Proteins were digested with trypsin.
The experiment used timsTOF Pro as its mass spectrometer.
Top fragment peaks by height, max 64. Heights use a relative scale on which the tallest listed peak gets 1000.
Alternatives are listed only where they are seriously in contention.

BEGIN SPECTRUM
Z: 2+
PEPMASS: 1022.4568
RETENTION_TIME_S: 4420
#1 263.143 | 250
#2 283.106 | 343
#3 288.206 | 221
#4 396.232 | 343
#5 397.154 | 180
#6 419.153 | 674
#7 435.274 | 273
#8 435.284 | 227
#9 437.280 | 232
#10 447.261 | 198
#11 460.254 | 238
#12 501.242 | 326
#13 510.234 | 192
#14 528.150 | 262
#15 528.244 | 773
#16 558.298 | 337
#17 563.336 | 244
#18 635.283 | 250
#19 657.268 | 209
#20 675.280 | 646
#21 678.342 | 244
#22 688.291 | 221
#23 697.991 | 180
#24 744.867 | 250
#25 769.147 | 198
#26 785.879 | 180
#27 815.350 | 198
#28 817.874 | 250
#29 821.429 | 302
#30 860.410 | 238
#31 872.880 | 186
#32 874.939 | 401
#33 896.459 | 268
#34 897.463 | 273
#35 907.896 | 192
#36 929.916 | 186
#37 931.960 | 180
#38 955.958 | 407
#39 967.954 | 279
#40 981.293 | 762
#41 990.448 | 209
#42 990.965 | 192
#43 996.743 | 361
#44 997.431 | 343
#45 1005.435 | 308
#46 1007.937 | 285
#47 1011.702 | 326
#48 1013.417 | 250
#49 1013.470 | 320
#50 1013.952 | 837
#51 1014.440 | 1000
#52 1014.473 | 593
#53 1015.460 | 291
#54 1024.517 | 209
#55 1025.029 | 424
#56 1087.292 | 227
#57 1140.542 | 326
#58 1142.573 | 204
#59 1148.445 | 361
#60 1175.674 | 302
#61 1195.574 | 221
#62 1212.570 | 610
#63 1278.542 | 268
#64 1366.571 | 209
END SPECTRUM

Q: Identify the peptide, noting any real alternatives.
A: GQNDLM(+15.99)GTAEDFADQFLR (confidence 0.99)

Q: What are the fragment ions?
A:
* 1013.952 = p-NH3 2+
* 528.244 = b5
* 675.280 = b6
* 1148.445 = b11
* 283.106 = b3-NH3
* 1140.542 = y9
* 1013.470 = p-H2O 2+
* 435.274 = y3
* 897.463 = y7 M+1
* 896.459 = y7
* 563.336 = y4
* 288.206 = y2
* 657.268 = b6-H2O
* 1366.571 = b13
* 815.350 = b8-H2O
* 510.234 = b5-H2O
* 872.880 = y15 2+
* 929.916 = y16 2+
* 397.154 = b4-H2O

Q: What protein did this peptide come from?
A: Surfeit locus protein 4 (SURF4, A7YY49), residues 2 to 19.